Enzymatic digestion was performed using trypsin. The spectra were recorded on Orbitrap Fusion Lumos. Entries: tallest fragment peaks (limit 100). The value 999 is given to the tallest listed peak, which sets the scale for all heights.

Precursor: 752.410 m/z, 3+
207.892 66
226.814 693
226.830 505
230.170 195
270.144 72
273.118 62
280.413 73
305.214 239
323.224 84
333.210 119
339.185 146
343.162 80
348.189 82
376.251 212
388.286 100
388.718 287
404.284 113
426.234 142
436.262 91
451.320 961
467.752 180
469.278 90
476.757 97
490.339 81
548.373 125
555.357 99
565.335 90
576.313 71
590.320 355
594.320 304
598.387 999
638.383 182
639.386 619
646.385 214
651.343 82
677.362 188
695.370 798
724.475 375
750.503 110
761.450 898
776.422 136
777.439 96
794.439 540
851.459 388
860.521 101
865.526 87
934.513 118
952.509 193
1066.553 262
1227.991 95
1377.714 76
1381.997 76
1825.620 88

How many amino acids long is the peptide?
Peptide length = 15 residues.

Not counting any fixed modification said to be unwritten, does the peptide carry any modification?
Yes, this peptide has a TMTpro tag on the N-terminus and a TMTpro tag on K15.

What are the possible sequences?
(tmtpro)-ASMTVGTNLDTVYFK(tmtpro)
Reliability: high
Other possibilities: none

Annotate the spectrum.
451.320 y1+
598.387 y2+
761.450 y3+
860.521 y4+
376.251 b1+
594.320 b3+
695.370 b4+
794.439 b5+
851.459 b6+
952.509 b7+
1066.553 b8+
576.313 b3-H2O+
677.362 b4-H2O+
776.422 b5-H2O+
273.118 internal GTN
343.162 internal NLD
305.214 tag ion

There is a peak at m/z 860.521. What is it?
m/z 860.521 is y4+: the last 4 residues (VYFK), charge 1+.

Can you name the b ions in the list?
b1, b3, b4, b5, b6, b7 and b8.

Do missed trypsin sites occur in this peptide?
No site was missed.